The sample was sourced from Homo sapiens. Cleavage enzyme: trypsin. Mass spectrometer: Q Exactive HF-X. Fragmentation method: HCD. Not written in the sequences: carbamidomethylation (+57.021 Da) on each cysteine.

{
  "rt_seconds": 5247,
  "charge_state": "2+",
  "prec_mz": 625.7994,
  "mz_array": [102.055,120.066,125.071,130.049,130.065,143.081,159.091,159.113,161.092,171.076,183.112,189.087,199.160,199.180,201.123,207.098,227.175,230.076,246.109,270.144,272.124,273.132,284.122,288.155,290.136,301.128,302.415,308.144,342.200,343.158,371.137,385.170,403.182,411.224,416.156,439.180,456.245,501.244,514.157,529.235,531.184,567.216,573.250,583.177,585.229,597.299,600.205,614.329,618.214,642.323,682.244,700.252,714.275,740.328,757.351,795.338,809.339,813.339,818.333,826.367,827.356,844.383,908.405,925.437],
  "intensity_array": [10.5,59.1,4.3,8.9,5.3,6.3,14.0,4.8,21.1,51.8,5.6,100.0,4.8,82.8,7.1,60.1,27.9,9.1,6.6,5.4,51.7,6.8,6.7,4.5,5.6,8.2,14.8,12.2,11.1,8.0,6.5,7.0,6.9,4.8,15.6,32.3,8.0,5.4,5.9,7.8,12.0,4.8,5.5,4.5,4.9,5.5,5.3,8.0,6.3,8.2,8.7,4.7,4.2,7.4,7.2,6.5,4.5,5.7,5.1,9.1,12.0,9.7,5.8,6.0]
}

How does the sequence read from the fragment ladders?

The 2+ precursor at m/z 625.7994 corresponds to a neutral mass of 1249.584 Da.

y-ion series, C-terminus onward, starting at 19.018 (water plus a proton):
y1 120.066: +101.048 = T
y2 207.098: +87.032 = S
y3 308.144: +101.046 = T
Whole peptide (MH+) minus the last y ion: 942.45 = residues left unassigned

b-ion series, N-terminus onward, starting at 1.007 (a proton):
b2 227.175: +226.168 = a mass that would fit L/I + L/I
b3 342.200: +115.025 = D
b4 456.245: +114.045 = N
b5 642.323: +186.078 = W
b6 757.351: +115.028 = D
b7 844.383: +87.032 = S

Given the precursor mass, the b ion at 844.383 and the y ion at 308.144 break bonds that are 99.07 apart: V

Putting the steps together: <gap 226.168>DNWDSVTST. This is not a full sequence.

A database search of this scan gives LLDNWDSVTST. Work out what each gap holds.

LL weighs 226.168, for the gap of 226.168.
The whole peptide comes to 1249.583 Da, against 1249.584 measured.

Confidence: 0.99
Fragment annotation: 102.055: y1-H2O+, 120.066: y1+, 159.091: imm. W, 183.112: int VT-H2O, 189.087: y2-H2O+, 199.180: a2+, 201.123: int VT, 207.098: y2+, 227.175: b2+, 230.076: int DN, 270.144: int SVT-H2O, 273.132: int NW-CO, 288.155: int SVT, 290.136: y3-H2O+, 301.128: int NW, 308.144: y3+, 342.200: b3+, 343.158: int LDN, 403.182: int DSVT, 416.156: int DNW, 456.245: b4+, 531.184: int DNWD, 614.329: a5+, 642.323: b5+, 740.328: b6-NH3+, 757.351: b6+, 826.367: b7-H2O+, 827.356: b7-NH3+, 844.383: b7+, 925.437: b8-H2O+